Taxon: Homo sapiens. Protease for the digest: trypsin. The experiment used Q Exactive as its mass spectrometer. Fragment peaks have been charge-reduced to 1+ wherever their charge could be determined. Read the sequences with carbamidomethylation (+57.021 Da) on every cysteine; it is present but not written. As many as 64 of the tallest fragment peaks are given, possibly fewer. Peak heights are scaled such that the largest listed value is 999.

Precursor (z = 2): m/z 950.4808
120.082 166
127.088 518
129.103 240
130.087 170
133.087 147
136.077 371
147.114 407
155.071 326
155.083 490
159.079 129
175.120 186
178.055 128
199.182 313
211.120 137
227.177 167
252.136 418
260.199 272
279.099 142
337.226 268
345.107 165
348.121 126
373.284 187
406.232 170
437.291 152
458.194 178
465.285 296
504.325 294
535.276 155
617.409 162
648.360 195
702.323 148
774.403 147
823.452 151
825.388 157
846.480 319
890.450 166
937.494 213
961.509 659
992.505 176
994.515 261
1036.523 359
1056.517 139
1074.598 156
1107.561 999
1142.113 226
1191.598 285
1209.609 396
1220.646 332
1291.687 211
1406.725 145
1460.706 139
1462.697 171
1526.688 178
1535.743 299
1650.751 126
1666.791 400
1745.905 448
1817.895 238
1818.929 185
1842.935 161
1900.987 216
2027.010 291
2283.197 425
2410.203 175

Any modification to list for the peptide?
No modifications to list.

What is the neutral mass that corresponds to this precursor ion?
Mass (neutral) 1898.947 Da, computed as (m/z − 1.00728) × 2.

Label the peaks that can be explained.
147.11 y1, 406.23 y4, 535.28 y5, 648.36 y6, 1036.52 y10, 1107.56 y11, 1220.65 y12, 1291.69 y13, 1535.74 y15, 1745.91 y17, 1842.94 y18, 155.08 b2, 252.14 b3, 129.10 y1-H2O, 130.09 y1-NH3, 127.09 a2

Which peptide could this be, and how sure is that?
1. GPPIEDAIASSDVLETASK, probability 0.99